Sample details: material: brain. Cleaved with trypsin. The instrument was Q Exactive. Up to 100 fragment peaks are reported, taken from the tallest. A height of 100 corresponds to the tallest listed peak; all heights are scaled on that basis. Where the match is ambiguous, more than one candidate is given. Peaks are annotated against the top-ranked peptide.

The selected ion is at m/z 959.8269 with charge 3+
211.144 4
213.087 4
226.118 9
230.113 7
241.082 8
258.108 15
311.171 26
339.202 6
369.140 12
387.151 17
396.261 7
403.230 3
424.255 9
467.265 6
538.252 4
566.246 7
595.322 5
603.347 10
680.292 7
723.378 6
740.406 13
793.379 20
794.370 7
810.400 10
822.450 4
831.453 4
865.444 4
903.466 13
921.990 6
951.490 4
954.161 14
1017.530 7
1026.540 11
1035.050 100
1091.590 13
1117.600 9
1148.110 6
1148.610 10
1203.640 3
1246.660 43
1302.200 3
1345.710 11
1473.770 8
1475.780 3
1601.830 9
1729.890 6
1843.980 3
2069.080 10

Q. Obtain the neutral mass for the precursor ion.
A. From (m/z − 1.00728) × 3 we get 2876.459 Da.

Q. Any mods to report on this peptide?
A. No modifications to list.

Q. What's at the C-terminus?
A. R, arginine.

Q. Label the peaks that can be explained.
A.
403.23 y3 +LDR
603.35 y5 +SL
740.41 y6 +H
903.47 y7 +Y
1117.60 y9 +TL
1345.71 y11 +VE
1473.77 y12 +Q
1601.83 y13 +Q
1729.89 y14 +Q
865.44 y14^2
921.99 y15^2 +L
1148.11 y19^2
258.11 b2 +QE
387.15 b3 +E
810.40 b7
723.38 y6-17
241.08 b2-17
369.14 b3-18
566.25 b5-17
680.29 b6-17
793.38 b7-17
230.11 a2
954.16 precursor-17^3
211.14 int. IP
226.12 int. PQ
311.17 int. PVN
339.20 int. IPQ
424.26 int. PVNI
467.27 int. PQLQ
595.32 int. PQLQQ
1148.61 y19^2 M+1

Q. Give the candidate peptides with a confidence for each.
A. QEEPVNIPQLQQQVETLYHSLLDR, 0.99

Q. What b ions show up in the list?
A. b2, b3 and b7.

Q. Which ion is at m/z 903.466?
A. m/z 903.466 corresponds to y7, i.e. the last 7 residues (YHSLLDR), charge 1+.

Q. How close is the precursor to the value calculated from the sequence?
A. Theory gives m/z 959.8296; the error is then -2.8 ppm.